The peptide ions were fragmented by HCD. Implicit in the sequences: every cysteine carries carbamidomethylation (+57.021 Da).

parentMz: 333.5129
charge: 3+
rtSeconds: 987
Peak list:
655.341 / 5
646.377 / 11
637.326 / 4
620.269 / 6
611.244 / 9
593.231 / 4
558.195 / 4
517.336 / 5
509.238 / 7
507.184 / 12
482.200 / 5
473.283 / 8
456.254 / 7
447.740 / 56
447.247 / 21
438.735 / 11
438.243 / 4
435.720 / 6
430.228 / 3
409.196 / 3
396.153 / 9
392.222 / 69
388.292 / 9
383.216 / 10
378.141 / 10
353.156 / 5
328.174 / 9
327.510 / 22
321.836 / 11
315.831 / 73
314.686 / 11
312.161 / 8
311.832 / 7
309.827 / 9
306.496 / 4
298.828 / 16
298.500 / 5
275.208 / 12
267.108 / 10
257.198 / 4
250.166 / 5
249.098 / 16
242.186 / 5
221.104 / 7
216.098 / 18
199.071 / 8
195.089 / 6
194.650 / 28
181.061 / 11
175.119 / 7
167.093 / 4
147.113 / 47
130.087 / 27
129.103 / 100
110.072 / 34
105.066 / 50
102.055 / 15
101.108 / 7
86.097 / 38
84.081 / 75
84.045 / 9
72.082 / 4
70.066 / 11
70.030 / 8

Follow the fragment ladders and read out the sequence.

Taking the precursor at m/z 333.5129 with its charge of 3+, we get a neutral mass of 997.517 Da.

y series from the C-terminal end, starting value H2O + H+ (19.018):
y1 147.113: +128.095 = K
y2 275.208: +128.095 = K
y3 388.292: +113.084 = L/I
y4 517.336: +129.044 = E
y5 646.377: +129.041 = E
Interval from the last y ion to the full peptide (MH+): 352.15 = a gap that this step does not resolve

The b ions, taken from the N-terminus, build up from a proton (1.007):
b2 216.098: +215.091 = a gap that fits N + T, or Q + S (order open)
b3 353.156: +137.058 = H
b4 482.200: +129.044 = E
b5 611.244: +129.044 = E
From the last b ion to the whole peptide (MH+ - H2O): 369.27 = a gap that this step does not resolve

Sequence with mass gaps: <gap 215.091>HEELKK. Leu and Ile weigh the same, so both are written L.

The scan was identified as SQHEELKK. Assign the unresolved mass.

SQ weighs 215.091, for the gap of 215.091.
The whole peptide comes to 997.519 Da, against 997.517 measured.

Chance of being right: 0.90
Annotation:
84.05 immonium E-H2O
84.08 immonium K-NH3
86.10 immonium L/I
101.11 immonium K
102.06 immonium E
110.07 immonium H
129.10 y1-H2O
130.09 y1-NH3
147.11 y1
194.65 y3++
199.07 b2-NH3
216.10 b2
242.19 int. LK
249.10 int. HE-H2O
250.17 y4-H2O++
257.20 y2-H2O
267.11 int. HE
275.21 y2
314.69 y5-H2O++
327.51 parent-H2O+++
353.16 b3
378.14 int. HEE-H2O
383.22 y6-H2O++
388.29 y3
392.22 y6++
396.15 int. HEE
447.25 y7-H2O++
447.74 y7-NH3++
456.25 y7++
482.20 b4
509.24 int. HEEL
517.34 y4
593.23 b5-H2O
611.24 b5
646.38 y5